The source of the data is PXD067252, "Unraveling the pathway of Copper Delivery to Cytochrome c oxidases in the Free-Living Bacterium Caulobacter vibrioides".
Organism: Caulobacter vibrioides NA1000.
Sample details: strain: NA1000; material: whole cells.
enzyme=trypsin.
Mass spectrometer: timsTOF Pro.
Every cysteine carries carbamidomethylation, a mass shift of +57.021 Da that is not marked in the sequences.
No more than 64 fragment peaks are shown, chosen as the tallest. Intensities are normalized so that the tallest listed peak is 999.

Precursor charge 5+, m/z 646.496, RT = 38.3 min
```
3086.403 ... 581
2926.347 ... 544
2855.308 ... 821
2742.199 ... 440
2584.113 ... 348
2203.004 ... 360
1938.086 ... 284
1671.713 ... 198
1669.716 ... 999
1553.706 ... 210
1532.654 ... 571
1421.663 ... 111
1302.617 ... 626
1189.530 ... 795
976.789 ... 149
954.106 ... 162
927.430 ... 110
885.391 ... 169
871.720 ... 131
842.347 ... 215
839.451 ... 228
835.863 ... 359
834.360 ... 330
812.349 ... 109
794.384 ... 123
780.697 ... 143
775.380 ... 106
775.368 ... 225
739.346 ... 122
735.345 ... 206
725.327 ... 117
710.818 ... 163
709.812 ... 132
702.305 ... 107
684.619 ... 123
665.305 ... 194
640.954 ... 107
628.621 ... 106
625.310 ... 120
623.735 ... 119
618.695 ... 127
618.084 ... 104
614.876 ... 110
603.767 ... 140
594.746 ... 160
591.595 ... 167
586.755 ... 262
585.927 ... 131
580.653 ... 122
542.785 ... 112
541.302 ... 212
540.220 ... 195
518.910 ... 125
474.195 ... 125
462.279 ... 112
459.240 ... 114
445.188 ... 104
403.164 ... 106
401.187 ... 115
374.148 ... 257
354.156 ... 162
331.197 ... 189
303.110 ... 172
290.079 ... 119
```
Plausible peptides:
* AACALECIHAYSLVHDDLPAMDDDDVRR (prob. 90%)
Modifications: only the fixed ones
Calculated monoisotopic mass: 3227.4434 Da
Explained intensity: 51%
Bond coverage: 12 of 27
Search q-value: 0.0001
Protein's organism: Caulobacter vibrioides
Residues the ladder does not order: C7-I8, A10-V14, P19-D22, D23-R28
Peak identities: 290.079 int EC; 303.110 b(3); 374.148 b(4); 403.164 int LEC; 540.220 int ECIH; 586.755 y(10)-NH3++; 618.084 y(26)^5; 775.368 y(6); 780.697 y(20)+++; 871.720 y(22)+++; 1189.530 y(10); 1302.617 y(11); 1532.654 y(13); 1669.716 y(14); 2203.004 y(19); 2742.199 y(23); 2855.308 y(24); 2926.347 y(25); 3086.403 y(26)